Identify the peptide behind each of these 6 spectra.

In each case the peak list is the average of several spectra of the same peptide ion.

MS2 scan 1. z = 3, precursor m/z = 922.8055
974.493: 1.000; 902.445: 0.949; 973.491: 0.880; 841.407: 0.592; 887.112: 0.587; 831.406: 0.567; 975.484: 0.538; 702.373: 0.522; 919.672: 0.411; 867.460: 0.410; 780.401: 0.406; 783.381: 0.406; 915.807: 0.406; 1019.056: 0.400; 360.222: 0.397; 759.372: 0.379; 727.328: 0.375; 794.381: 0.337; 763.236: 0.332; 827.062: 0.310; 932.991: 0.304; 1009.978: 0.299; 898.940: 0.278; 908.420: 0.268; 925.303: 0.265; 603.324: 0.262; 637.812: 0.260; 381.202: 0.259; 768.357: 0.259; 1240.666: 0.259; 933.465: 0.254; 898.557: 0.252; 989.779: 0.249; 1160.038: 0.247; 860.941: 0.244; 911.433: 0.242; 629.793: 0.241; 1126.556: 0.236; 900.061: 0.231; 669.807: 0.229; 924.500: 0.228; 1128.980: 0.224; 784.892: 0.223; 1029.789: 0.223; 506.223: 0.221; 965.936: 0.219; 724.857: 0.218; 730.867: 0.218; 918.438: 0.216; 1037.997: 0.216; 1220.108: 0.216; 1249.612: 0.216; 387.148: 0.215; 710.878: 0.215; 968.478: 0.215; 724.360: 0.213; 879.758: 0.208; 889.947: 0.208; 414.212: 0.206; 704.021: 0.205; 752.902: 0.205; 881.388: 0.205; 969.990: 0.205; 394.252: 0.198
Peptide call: GVKPDTFSVEAMLAAYIAAEDVQGVGK
Reliability: fairly confident, 90%
Matched intensity: 35%
Peak identities: 360.222 y(4), 387.148 internal AAED, 702.373 y(7), 752.902 y(15)++, 759.372 b(15)++, 831.406 y(8), 902.445 y(9), 918.438 y(18)++, 924.500 b(18)-NH3++, 932.991 b(18)++, 968.478 b(19)++, 973.491 y(10), 974.493 y(10) iso1, 975.484 y(10) iso2, 1126.556 y(22)-H2O++, 1249.612 y(12)

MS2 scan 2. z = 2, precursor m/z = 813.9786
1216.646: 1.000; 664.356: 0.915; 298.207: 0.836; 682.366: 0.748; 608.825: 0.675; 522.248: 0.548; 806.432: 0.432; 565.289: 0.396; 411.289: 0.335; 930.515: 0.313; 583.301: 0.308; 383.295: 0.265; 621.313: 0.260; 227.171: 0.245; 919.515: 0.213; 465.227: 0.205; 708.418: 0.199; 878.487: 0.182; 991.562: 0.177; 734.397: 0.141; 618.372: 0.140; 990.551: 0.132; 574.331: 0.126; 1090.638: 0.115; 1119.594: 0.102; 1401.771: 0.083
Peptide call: ILALPEAIGMLSSLAK
Reliability: confident, 99%
Matched intensity: 52%
Peak identities: 227.171 b(2), 298.207 b(3), 383.295 a(4), 411.289 b(4), 608.825 y(12)++, 618.372 y(6), 708.418 b(7), 806.432 y(8), 919.515 y(9), 990.551 y(10), 991.562 b(10)-H2O, 1119.594 y(11), 1216.646 y(12)

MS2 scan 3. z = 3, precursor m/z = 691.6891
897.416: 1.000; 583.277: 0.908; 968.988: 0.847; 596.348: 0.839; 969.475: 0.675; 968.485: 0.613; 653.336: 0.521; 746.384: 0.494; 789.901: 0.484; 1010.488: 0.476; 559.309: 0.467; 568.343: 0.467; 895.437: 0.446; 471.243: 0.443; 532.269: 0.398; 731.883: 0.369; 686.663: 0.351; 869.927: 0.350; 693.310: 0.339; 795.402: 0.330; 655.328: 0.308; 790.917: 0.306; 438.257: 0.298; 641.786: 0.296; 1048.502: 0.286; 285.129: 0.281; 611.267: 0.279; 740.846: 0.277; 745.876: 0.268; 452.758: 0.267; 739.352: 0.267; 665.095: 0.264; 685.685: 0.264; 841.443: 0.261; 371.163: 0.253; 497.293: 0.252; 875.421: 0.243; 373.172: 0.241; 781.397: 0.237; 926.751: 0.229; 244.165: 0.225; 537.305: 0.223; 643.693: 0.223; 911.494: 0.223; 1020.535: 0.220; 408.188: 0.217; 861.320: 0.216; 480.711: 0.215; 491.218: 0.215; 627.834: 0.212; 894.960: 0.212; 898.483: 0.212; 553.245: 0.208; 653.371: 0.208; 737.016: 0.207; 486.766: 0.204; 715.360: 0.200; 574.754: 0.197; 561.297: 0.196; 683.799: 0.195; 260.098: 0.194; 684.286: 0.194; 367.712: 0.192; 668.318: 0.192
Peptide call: HFVLVHGLC(cam)LGAWSWYK
Reliability: fairly confident, 90%
Matched intensity: 37%
Peak identities: 285.129 b(2), 497.293 b(4), 532.269 b(9)++, 568.343 a(5), 583.277 y(4), 596.348 b(5), 685.685 precursor-H2O+++, 739.352 y(12)++, 745.876 b(13)++, 894.960 y(15)++, 897.416 y(7), 968.485 y(16)++, 968.988 y(16)++ iso1, 969.475 y(16)++ iso2, 1010.488 y(8)

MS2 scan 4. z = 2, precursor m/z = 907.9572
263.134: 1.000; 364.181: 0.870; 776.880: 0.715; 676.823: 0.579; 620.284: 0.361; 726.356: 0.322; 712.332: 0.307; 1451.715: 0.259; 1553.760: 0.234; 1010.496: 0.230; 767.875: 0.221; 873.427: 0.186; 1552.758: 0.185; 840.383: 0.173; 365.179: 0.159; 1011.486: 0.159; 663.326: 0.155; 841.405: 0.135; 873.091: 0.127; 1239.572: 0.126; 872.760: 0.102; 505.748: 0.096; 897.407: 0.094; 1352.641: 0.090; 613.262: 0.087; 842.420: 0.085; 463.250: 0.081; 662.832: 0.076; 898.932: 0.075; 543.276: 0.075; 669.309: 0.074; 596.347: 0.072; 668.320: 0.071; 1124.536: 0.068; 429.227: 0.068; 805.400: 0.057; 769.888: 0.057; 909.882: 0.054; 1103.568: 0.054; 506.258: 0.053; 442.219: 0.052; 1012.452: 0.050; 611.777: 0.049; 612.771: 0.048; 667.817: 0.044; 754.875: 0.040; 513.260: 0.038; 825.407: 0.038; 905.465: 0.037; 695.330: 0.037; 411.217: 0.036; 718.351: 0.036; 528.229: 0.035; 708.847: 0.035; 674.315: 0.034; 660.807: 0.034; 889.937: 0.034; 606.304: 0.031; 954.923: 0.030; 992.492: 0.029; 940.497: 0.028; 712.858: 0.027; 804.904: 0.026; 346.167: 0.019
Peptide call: HPASGYVQGINDLVTPF
Reliability: confident, 99%
Matched intensity: 79%
Peak identities: 263.134 y(2), 346.167 y(3)-H2O, 364.181 y(3), 365.179 y(3) iso1, 429.227 internal DLVT, 442.219 internal NDLV, 463.250 y(4), 505.748 b(10)++, 506.258 b(10)++ iso1, 611.777 b(12)-NH3++, 613.262 b(6), 620.284 b(12)++, 667.817 b(13)-H2O++, 668.320 b(13)-NH3++, 676.823 b(13)++, 712.332 b(7), 726.356 b(14)++, 767.875 b(15)-H2O++, 776.880 b(15)++, 805.400 y(7), 825.407 b(16)++, 840.383 b(8), 897.407 b(9), 898.932 precursor-H2O++, 992.492 b(10)-H2O, 1010.496 b(10), 1011.486 b(10) iso1, 1103.568 y(10), 1124.536 b(11), 1239.572 b(12), 1352.641 b(13), 1451.715 b(14), 1552.758 b(15), 1553.760 b(15) iso1

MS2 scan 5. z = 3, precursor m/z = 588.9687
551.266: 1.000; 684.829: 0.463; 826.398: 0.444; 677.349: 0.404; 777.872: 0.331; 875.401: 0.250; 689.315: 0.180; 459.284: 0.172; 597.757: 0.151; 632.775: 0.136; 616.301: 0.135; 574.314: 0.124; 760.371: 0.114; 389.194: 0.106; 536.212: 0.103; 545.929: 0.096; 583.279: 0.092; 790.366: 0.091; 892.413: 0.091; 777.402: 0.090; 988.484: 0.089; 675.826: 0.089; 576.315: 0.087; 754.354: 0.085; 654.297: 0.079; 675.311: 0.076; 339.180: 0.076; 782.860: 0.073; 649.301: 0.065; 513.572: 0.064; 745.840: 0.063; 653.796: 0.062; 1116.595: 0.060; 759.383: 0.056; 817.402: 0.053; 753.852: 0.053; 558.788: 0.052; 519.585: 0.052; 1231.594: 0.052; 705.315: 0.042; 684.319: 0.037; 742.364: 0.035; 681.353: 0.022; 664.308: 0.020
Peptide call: IPWHDKLDGEDALQK
Reliability: confident, 99%
Matched intensity: 73%
Peak identities: 389.194 b(6)++, 459.284 y(4), 536.212 internal PWHD, 551.266 y(14)+++, 558.788 y(10)++, 574.314 y(5), 583.279 precursor-NH3+++, 616.301 y(11)++, 649.301 b(5), 653.796 b(11)++, 654.297 b(11)++ iso1, 664.308 internal PWHDK, 675.826 y(12)-H2O++, 684.829 y(12)++, 689.315 b(12)++, 742.364 y(7)-H2O, 745.840 b(13)++, 759.383 b(6)-H2O, 760.371 y(7), 777.402 b(6), 777.872 y(13)++, 817.402 y(14)-H2O++, 826.398 y(14)++, 875.401 y(8), 988.484 y(9), 1116.595 y(10), 1231.594 y(11)

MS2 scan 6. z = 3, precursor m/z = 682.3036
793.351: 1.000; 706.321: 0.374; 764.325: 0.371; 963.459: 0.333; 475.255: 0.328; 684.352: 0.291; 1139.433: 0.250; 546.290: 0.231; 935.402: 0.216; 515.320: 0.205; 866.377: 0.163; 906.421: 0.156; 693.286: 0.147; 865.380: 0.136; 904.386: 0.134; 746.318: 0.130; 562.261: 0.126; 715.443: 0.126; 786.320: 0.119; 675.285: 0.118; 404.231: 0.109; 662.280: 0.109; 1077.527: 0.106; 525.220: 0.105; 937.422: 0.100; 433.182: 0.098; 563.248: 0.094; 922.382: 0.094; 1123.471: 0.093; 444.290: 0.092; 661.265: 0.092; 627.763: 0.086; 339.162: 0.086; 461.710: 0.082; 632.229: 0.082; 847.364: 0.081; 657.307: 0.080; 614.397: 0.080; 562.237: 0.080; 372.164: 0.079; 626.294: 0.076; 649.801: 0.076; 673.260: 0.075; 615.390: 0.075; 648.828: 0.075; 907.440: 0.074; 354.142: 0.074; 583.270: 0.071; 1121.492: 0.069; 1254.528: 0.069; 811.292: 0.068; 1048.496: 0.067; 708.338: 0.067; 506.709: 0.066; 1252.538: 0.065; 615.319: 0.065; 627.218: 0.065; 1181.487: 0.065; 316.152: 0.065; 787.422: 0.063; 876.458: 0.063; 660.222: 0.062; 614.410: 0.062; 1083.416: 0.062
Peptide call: HYAFSSATGC(cam)GLSC(cam)AAAASR
Reliability: confident, 99%
Matched intensity: 57%
Peak identities: 316.152 y(3)-NH3, 354.142 b(3)-H2O, 372.164 b(3), 404.231 y(4), 433.182 b(8)++, 461.710 b(9)++, 475.255 y(5), 546.290 y(6), 562.261 y(11)++, 661.265 b(13)-H2O++, 675.285 b(6)-H2O, 693.286 b(6), 706.321 y(7), 746.318 b(7)-H2O, 764.325 b(7), 793.351 y(8), 847.364 b(8)-H2O, 865.380 b(8), 904.386 b(9)-H2O, 906.421 y(9), 922.382 b(9), 963.459 y(10), 1123.471 y(11), 1139.433 b(11), 1252.538 b(12)

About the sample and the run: Sample origin: Zea mays. The method of fragmentation was CID.